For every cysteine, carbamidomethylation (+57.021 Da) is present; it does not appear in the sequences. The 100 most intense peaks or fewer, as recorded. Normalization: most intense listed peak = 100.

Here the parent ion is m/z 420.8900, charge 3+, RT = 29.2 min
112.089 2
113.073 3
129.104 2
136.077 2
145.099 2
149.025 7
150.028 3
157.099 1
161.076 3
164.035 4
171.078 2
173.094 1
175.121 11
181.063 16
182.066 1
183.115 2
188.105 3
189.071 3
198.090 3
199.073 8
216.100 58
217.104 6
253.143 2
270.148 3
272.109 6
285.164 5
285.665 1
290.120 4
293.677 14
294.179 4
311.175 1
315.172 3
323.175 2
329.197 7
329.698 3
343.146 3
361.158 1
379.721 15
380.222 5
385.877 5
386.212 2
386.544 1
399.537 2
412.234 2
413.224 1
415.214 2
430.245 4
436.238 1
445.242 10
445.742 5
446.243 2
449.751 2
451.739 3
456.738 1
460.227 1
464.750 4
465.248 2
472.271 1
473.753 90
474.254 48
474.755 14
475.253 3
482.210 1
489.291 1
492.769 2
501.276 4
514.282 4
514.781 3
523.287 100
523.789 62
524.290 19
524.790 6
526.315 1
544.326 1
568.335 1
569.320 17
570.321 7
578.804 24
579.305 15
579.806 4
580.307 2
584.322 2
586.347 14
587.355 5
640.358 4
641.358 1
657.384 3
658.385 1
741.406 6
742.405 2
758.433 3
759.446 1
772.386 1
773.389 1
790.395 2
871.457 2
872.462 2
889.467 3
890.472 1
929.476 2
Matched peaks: y(1)+ +R 175.121, y(4)+ +GTR 489.291, y(5)+ +P 586.347, y(5)++ 293.677, y(6)+ +A 657.384, y(6)++ 329.197, y(7)+ +T 758.433, y(7)++ 379.721, y(8)++ +M 445.242, y(9)++ +G 473.753, y(10)++ +V 523.287, b(2)+ +SQ 216.100, b(3)+ +V 315.172, y(4)-NH3+ 472.271, y(5)-H2O+ 568.335, y(5)-NH3+ 569.320, y(5)-NH3++ 285.164, y(6)-NH3+ 640.358, y(7)-NH3+ 741.406, y(8)-H2O++ 436.238, y(9)-NH3+ 929.476, y(9)-H2O++ 464.750, y(10)-H2O++ 514.282, y(11)-NH3++ 578.804, b(2)-H2O+ 198.090, b(2)-NH3+ 199.073, a(2)+ 188.105, precursor-NH3+++ 415.214, internal VG-CO 129.104, internal TA-CO 145.099, internal VG 157.099, internal GM-CO 161.076, internal TA 173.094, internal GM 189.071, internal TAP 270.148, internal GMT-H2O 272.109, internal GMT 290.120, internal GMTA 361.158, internal PGTR 412.234, Imm-R-NH3 112.089, b(2)+ iso1 217.104, y(5)-NH3++ iso1 285.665, y(5)++ iso1 294.179, y(6)++ iso1 329.698, y(7)++ iso1 380.222, y(8)++ iso1 445.742, y(8)++ iso2 446.243, y(9)-H2O++ iso1 465.248, y(9)++ iso1 474.254, y(9)++ iso2 474.755, y(9)++ iso3 475.253, y(10)-H2O++ iso1 514.781, y(10)++ iso1 523.789, y(10)++ iso2 524.290, y(10)++ iso3 524.790, y(5)-NH3+ iso1 570.321, y(11)-NH3++ iso1 579.305, y(11)-NH3++ iso2 579.806, y(11)-NH3++ iso3 580.307, y(5)+ iso1 587.355, y(6)-NH3+ iso1 641.358, y(6)+ iso1 658.385, y(7)-NH3+ iso1 742.405
Candidate sequences:
#1 SQVGMTAPGTRR (99%)
Modifications: none
Chemical formula: C50H89N19O17S
Theoretical neutral mass: 1259.6405 Da
Precursor mass error: +6.1 ppm
Intensity explained: 88%
Cleavages seen: 8 of 11
Protein match: Calponin-2 (CNN2, Q99439)
Species: Homo sapiens

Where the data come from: Species sampled: Homo sapiens. For these spectra the fragmentation method was HCD.